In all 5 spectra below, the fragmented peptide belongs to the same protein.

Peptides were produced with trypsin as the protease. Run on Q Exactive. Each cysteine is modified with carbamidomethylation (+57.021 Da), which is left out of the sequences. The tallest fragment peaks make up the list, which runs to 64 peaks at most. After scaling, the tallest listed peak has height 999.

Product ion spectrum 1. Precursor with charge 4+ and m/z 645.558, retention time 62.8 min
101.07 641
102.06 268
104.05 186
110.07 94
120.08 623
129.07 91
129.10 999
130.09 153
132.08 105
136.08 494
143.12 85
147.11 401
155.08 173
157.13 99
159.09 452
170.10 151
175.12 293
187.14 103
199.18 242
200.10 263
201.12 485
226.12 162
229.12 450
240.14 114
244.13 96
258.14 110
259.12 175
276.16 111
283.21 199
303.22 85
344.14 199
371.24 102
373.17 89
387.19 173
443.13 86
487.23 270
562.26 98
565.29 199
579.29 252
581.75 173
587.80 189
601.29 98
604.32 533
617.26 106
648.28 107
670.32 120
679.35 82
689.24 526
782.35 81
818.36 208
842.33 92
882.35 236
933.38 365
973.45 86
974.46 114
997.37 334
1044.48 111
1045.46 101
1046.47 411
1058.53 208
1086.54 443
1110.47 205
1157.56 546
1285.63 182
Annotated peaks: y1+ +K 147.11, y2+ +E 276.16, y5+ +NEE 648.28, y7+ +SM(+15.99) 882.35, y8+ +D 997.37, y9+ +I 1110.47, b2+ +DK 244.13, b3+ +E 373.17, b8+ 973.45, b8++ 487.23, b9+ +L 1086.54, b10+ +A 1157.56, b10++ 579.29, b11+ +Q 1285.63, y1-H2O+ 129.10, y1-NH3+ 130.09, y2-H2O+ 258.14, y3-H2O+ 387.19, y7-CH4SO+ 818.36, y8-CH4SO+ 933.38, y9-CH4SO+ 1046.47, b2-H2O+ 226.12, b12-NH3++ 670.32, a9+ 1058.53, internal-IDD 344.14, imm Q 101.07, imm E 102.06, imm M 104.05
Putative peptide: DKEKEIDDLAQAIIDSM(+15.99)NEEEK (prob. 99%)

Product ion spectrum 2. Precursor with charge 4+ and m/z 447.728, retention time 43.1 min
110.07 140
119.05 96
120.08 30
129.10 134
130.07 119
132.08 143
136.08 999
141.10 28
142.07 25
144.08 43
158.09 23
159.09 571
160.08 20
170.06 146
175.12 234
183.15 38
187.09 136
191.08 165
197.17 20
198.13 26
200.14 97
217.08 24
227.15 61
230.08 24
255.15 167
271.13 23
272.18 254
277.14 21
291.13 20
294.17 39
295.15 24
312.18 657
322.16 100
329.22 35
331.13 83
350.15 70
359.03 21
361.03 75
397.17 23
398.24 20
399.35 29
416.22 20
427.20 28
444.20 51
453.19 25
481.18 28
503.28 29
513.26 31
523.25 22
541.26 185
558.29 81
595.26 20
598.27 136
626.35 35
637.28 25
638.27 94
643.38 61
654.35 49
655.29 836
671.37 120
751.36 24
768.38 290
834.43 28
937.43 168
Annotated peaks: y1+ +R 175.12, y2+ +H 312.18, y3+ +D 427.20, y4++ +N 271.13, y5+ +G 598.27, y6+ +G 655.29, y7+ +I 768.38, b3+ +KVT 329.22, b5+ +DN 558.29, b6+ +L 671.37, b7+ +Y 834.43, y1-NH3+ 158.09, y2-H2O+ 294.17, y2-NH3+ 295.15, y5-NH3++ 291.13, y6-H2O+ 637.28, y6-NH3+ 638.27, y7-NH3+ 751.36, y8-NH3+ 937.43, b5-NH3+ 541.26, b6-NH3+ 654.35, a6+ 643.38, internal-TD 217.08, internal-DN 230.08, internal-YW-CO 322.16, internal-TDN 331.13, internal-YW 350.15, imm H 110.07, imm Y 136.08, imm W 159.09
Putative peptide: KVTDNLYWIGGNDHR (prob. 99%)

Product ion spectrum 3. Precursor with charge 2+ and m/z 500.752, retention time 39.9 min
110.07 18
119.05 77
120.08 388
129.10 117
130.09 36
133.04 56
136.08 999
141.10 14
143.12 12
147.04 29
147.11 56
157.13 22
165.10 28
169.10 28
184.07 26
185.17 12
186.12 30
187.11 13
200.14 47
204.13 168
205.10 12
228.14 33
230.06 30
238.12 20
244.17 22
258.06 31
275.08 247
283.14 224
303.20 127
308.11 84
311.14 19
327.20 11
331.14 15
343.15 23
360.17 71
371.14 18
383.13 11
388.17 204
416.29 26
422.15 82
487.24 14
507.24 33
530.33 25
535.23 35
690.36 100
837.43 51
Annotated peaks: y1+ +K 147.11, y2+ +G 204.13, y3+ +V 303.20, y4+ +I 416.29, y5+ +N 530.33, y6+ +C 690.36, y7+ +F 837.43, b2+ +YF 311.14, y1-H2O+ 129.10, y1-NH3+ 130.09, y2-H2O+ 186.12, y2-NH3+ 187.11, a2+ 283.14, internal-NI-CO 200.14, internal-NI 228.14, internal-CN 275.08, internal-FC 308.11, internal-NIV 327.20, internal-CNI 388.17, internal-FCN 422.15, internal-CNIV 487.24, internal-FCNI 535.23, imm F 120.08, imm C(cam) 133.04, imm Y 136.08
Putative peptide: YFCNIVGK (prob. 99%)

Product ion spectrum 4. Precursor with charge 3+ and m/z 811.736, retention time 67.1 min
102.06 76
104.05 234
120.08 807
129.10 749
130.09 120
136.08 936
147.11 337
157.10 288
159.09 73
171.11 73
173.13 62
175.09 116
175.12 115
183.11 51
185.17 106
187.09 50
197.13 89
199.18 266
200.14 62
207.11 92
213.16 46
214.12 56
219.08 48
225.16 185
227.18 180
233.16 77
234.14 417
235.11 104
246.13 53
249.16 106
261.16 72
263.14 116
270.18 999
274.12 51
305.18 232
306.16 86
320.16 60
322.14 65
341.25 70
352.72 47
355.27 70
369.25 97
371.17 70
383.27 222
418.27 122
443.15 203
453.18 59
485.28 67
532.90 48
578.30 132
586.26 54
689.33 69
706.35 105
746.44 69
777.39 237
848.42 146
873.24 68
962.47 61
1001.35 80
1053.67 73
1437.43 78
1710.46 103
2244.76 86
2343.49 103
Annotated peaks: y1+ +K 147.11, y2+ +S 234.14, y3+ +A 305.18, y4+ +L 418.27, y5+ +C 578.30, y6+ +Q 706.35, y7+ +A 777.39, y8+ +A 848.42, y9+ +N 962.47, b2+ +GV 157.10, b3+ +L 270.18, b4+ +I 383.27, y1-NH3+ 130.09, y6-NH3+ 689.33, a2+ 129.10, a4+ 355.27, internal-VL-CO 185.17, internal-LI-CO 199.18, internal-YA-CO 207.11, internal-VL 213.16, internal-SM 219.08, internal-LI 227.18, internal-YA 235.11, internal-CL-CO 246.13, internal-VY 263.14, internal-CL 274.12, internal-YAS 322.14, imm E 102.06, imm M 104.05, imm Y 136.08
Putative peptide: GVLIVYASMYGSTENAAQCLASK (prob. 99%)

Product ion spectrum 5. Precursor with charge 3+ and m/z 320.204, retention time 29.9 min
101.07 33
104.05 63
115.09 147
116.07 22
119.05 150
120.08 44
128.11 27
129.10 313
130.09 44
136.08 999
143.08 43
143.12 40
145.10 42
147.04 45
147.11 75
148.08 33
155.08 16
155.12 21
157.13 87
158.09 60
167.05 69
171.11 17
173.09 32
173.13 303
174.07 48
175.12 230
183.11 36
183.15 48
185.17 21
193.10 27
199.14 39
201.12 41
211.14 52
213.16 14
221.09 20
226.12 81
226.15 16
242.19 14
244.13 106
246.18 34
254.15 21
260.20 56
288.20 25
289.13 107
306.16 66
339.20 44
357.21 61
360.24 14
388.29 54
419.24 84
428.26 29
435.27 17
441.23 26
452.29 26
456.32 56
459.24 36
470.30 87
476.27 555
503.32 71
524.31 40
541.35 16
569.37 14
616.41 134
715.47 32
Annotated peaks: y1+ +K 147.11, y2+ +I 260.20, y3+ +K 388.29, y4+ +D 503.32, y5+ +L 616.41, y6+ +V 715.47, b2+ +AA 143.08, b3+ +T 244.13, y1-H2O+ 129.10, y1-NH3+ 130.09, y2-H2O+ 242.19, y8-H2O++ 435.27, b3-H2O+ 226.12, a2+ 115.09
Putative peptide: AATVLDKIK (prob. 99%)

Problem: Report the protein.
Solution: FprA family A-type flavoprotein (FUT82_13570, A0A0B7GWN0, Treponema phagedenis).

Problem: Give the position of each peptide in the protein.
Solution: KVTDNLYWIGGNDHR (6-20), YFCNIVGK (197-204), AATVLDKIK (216-224), GVLIVYASMYGSTENAAQCLASK (257-279), DKEKEIDDLAQAIIDSMNEEEK (386-407).

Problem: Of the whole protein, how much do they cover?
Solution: 19% (77 of 407 residues).